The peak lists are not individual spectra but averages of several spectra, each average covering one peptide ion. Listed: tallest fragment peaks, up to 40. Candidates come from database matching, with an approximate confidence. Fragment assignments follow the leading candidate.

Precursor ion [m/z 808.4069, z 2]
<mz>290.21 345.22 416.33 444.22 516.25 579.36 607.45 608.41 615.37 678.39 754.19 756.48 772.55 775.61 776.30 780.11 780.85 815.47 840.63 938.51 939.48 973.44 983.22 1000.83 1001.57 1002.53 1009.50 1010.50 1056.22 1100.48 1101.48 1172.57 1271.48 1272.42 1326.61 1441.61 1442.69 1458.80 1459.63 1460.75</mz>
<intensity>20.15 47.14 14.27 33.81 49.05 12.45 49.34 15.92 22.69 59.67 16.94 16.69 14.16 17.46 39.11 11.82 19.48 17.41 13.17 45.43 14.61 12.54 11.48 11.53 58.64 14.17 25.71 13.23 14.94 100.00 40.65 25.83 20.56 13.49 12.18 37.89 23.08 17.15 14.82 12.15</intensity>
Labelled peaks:
y_2	290.21
y_4	516.25
y_5	615.37
y_7	938.51
y_8	1009.50
y_9	1172.57
b_1	345.22
b_2	444.22
b_3	607.45
b_4	678.39
b_5	815.47
b_6	1001.57
b_7	1100.48
b_9	1326.61
b_10	1441.61
a_2	416.33
a_3	579.36
b_3 iso1	608.41
y_7 iso1	939.48
b_6 iso1	1002.53
y_8 iso1	1010.50
b_7 iso1	1101.48
b_10 iso1	1442.69
Putative peptide: [TMT6plex]-DVYAHWVPEDR (99%)
Mods: a TMT 6/10/11-plex tag on the N-terminus

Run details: Material from Zea mays was analysed. The technique used to fragment the peptides was CID. Expect fragment mass errors of up to 0.5 m/z.